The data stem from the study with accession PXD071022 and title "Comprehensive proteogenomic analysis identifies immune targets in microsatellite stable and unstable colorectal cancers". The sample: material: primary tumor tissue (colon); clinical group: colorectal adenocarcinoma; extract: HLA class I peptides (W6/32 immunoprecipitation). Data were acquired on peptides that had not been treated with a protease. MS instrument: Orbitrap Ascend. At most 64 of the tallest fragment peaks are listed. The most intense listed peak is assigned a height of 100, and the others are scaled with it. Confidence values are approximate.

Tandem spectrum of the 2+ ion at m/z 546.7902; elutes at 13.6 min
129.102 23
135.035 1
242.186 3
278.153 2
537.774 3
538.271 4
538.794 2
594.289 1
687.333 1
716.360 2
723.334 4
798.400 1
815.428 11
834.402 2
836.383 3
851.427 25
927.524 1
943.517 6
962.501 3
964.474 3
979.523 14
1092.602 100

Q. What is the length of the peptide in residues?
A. It contains 9 residues.

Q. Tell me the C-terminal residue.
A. Methionine (M)

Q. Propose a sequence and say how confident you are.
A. KKDETNVKM
Probability correct: 0.99

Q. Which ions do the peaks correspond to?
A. b7+ at 815.428 | b8+ at 943.517 | precursor-NH3++ at 538.271 | y8+ at 964.474 | y7+ at 836.383 | y2+ at 278.153 | b6+ at 716.360 | b7-NH3+ at 798.400

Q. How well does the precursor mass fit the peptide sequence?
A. The m/z should be 546.7895 in theory, so the error is +1.2 ppm.